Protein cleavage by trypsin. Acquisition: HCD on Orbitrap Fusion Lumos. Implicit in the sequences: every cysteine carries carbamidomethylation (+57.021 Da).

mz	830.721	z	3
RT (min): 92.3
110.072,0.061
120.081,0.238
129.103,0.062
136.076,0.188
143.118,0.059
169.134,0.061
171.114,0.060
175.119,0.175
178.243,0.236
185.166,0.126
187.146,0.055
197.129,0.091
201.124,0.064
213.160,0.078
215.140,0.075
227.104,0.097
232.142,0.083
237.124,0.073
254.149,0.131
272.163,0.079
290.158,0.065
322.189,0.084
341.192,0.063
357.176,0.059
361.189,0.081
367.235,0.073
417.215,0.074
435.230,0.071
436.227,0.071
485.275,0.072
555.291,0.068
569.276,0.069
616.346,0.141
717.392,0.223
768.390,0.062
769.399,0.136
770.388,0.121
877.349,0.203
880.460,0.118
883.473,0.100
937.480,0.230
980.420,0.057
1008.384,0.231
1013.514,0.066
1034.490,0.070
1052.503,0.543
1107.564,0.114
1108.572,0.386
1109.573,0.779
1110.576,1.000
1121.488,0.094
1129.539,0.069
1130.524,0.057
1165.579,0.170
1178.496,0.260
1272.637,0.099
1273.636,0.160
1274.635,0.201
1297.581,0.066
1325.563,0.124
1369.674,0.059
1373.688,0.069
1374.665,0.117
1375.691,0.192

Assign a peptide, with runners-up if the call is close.
TAMSHGYEMIGFLDGYTGVVEGR
Probability correct: 0.99

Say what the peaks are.
1052.503: y10, 1178.496: b11, 120.081: imm(F), 1008.384: b9, 937.480: y9, 717.392: y7, 877.349: b8, 136.076: imm(Y), 175.119: y1, 1165.579: y11, 616.346: y6, 1325.563: b12, 880.460: y8, 1121.488: b10, 232.142: y2, 361.189: y3, 1034.490: y10-H2O, 1297.581: a12, 110.072: imm(H), 1369.674: y13

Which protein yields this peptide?
ATP-dependent 6-phosphofructokinase (pfkA, Q2RHQ0), residues 27 to 49; the same sequence is also encoded elsewhere (other genes: 2).

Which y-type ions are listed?
y1, y2, y3, y6, y7, y8, y9, y10, y11 and y13.

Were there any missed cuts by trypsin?
No site was missed.